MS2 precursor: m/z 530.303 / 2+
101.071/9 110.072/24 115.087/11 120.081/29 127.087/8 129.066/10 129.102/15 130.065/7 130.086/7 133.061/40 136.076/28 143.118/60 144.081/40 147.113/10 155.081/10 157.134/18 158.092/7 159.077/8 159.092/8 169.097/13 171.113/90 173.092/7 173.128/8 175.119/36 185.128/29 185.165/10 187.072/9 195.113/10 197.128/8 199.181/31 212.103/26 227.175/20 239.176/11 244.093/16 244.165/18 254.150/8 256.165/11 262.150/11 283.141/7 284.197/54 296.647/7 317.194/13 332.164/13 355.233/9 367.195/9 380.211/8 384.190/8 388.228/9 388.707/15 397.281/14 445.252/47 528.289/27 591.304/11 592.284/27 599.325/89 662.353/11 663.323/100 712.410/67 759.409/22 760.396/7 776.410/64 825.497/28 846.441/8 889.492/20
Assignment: AVILAM[+15.9949]GAAAR - near certain, 99%
Formula: C45H82N14O13S; Calculated mass: 1058.5907 Da; Backbone bonds with an ion: 8 of 10; Neutral mass: 1058.591 Da; Residues the ladder does not order: A1-V2
Assigned peaks:
101.071/9(int. GA-CO) 110.072/24(?) 115.087/11(?) 120.081/29(?) 127.087/8(?) 129.066/10(int. GA) 129.102/15(?) 130.065/7(?) 130.086/7(?) 133.061/40(?) 136.076/28(?) 143.118/60(a2) 144.081/40(?) 147.113/10(?) 155.081/10(?) 157.134/18(int. LA-CO) 158.092/7(y1-NH3) 159.077/8(?) 159.092/8(?) 169.097/13(?) 171.113/90(b2) 173.092/7(?) 173.128/8(?) 175.119/36(y1) 185.128/29(int. LA) 185.165/10(?) 187.072/9(?) 195.113/10(?) 197.128/8(?) 199.181/31(int. IL-CO) 212.103/26(?) 227.175/20(int. IL) 239.176/11(?) 244.093/16(?) 244.165/18(?) 254.150/8(?) 256.165/11(?) 262.150/11(?) 283.141/7(?) 284.197/54(b3) 296.647/7(y6^2) 317.194/13(y3) 332.164/13(y7^2) 355.233/9(?) 367.195/9(?) 380.211/8(?) 384.190/8(?) 388.228/9(y4) 388.707/15(y8^2) 397.281/14(b4) 445.252/47(y5) 528.289/27(y6-CH4SO) 591.304/11(?) 592.284/27(y6) 599.325/89(y7-CH4SO) 662.353/11(?) 663.323/100(y7) 712.410/67(y8-CH4SO) 759.409/22(?) 760.396/7(?) 776.410/64(y8) 825.497/28(y9-CH4SO) 846.441/8(?) 889.492/20(y9)

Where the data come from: The study covers Homo sapiens and Mycobacterium tuberculosis H37Rv. Sample details: material: exhaled breath condensate; extract: total protein, trypsin digest. The proteins underwent trypsin digestion. Instrument: Q Exactive HF-X.